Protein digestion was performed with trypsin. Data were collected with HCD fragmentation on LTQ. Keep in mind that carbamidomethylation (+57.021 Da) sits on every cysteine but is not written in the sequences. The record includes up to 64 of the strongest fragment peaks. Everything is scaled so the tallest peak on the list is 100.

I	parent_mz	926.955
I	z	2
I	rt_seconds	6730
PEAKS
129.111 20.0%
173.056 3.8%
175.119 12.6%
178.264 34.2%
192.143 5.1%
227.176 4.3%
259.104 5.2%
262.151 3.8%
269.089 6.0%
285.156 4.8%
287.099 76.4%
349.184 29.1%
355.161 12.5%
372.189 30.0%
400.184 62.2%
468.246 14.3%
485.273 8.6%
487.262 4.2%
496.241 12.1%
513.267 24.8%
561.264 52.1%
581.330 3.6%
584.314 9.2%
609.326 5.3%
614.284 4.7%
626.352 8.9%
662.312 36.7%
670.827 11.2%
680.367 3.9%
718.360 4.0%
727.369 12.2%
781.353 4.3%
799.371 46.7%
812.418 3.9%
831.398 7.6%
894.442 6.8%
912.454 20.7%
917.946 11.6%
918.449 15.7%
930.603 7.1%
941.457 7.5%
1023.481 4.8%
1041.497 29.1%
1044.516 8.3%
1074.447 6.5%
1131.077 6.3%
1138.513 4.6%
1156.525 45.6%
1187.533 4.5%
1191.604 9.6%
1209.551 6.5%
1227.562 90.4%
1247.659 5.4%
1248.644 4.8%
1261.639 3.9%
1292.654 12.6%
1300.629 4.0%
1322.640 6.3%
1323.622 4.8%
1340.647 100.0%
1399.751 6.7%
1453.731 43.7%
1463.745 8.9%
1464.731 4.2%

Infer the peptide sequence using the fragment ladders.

The precursor's neutral mass is 1851.895 Da, given m/z 926.955 and charge 2+.

y series read C-terminus first; origin at water plus a proton (19.018):
y1 175.119: +156.101 = R
y2 262.151: +87.032 = S
y3 349.184: +87.033 = S
y5 561.264: +212.080 = a gap that fits D + P (order open)
y6 662.312: +101.048 = T
y7 799.371: +137.059 = H
y8 912.454: +113.083 = L/I
y9 1041.497: +129.043 = E
y10 1156.525: +115.028 = D
y11 1227.562: +71.037 = A
y12 1340.647: +113.085 = L/I
y13 1453.731: +113.084 = L/I
Step from the last y ion to MH+: 399.17 = a gap, left open

In the b series, reading runs from the N-terminus and begins at a proton (1.007):
b2 173.056: +172.049 = a gap that fits D + G (order open)
b3 287.099: +114.043 = N
b4 400.184: +113.085 = L/I
b5 513.267: +113.083 = L/I
b6 626.352: +113.085 = L/I
b? 812.418: +186.066 = a gap that fits W, or A + D, or E + G (order open)
b? 941.457: +129.039 = E
b? 1191.604: +250.147 = a gap that fits H + L/I (order open)
b? 1292.654: +101.050 = T

Partial sequence: [172.049 Da]NLLLADELHT[212.080 Da]SSR. L stands for leucine or isoleucine, which have the same mass.

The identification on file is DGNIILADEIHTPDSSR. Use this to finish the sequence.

172.049: DG, 172.048 by calculation
212.080: PD, 212.080 by calculation
Whole peptide: calculated 1851.896 Da, measured 1851.895.

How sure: firm
Matched peaks:
173.056 b2
175.119 y1
227.176 int II
259.104 a3
262.151 y2
269.089 b3-H2O
285.156 int GNI
287.099 b3
349.184 y3
372.189 a4
400.184 b4
485.273 a5
496.241 b5-NH3
513.267 b5
561.264 y5
609.326 b6-NH3
614.284 y11++
626.352 b6
662.312 y6
670.827 y12++
680.367 b7-NH3
718.360 y13-H2O++
727.369 y13++
781.353 y7-H2O
799.371 y7
812.418 b8
894.442 y8-H2O
912.454 y8
917.946 precursor-H2O++
918.449 precursor-NH3++
941.457 b9
1023.481 y9-H2O
1041.497 y9
1138.513 y10-H2O
1156.525 y10
1191.604 b11
1209.551 y11-H2O
1227.562 y11
1292.654 b12
1322.640 y12-H2O
1323.622 y12-NH3
1340.647 y12
1453.731 y13